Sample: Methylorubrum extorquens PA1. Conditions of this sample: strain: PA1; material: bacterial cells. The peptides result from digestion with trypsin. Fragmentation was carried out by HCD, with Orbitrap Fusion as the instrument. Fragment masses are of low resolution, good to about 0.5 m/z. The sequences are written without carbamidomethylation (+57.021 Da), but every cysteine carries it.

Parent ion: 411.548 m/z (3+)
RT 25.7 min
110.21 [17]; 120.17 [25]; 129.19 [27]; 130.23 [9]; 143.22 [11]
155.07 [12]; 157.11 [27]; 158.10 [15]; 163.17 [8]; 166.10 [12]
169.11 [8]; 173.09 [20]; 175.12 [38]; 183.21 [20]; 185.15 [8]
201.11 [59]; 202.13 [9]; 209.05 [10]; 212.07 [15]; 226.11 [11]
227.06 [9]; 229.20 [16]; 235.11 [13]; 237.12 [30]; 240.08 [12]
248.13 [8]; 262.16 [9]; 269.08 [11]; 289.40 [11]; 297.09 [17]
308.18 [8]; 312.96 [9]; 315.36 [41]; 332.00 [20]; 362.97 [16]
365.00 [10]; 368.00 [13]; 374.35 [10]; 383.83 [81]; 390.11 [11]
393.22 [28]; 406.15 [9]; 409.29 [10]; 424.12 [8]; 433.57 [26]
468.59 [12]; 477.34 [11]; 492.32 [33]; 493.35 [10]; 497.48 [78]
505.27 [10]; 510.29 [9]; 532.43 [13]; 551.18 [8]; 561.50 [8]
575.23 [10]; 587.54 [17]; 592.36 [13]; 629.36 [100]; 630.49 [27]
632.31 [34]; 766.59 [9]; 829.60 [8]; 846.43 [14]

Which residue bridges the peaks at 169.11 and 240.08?
Peak-to-peak difference 70.97; matches alanine (A), residue mass 71.04.

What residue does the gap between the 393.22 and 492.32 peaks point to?
Observed 99.10, residue mass 99.07, matched to valine (V).

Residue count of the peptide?
It contains 12 residues.

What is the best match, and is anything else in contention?
(pyro)-QGAGAVHHVAFR - 0.99

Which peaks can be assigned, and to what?
175.12 y1, 393.22 y3, 492.32 y4, 629.36 y5, 315.36 y5^2, 383.83 y6^2, 433.57 y7^2, 497.48 y9^2, 561.50 y11^2, 169.11 b2, 240.08 b3, 297.09 b4, 248.13 b8^3, 157.11 y1-H2O, 212.07 a3, 269.08 a4, 110.21 imm(H), 120.17 imm(F), 493.35 y4 M+1, 630.49 y5 M+1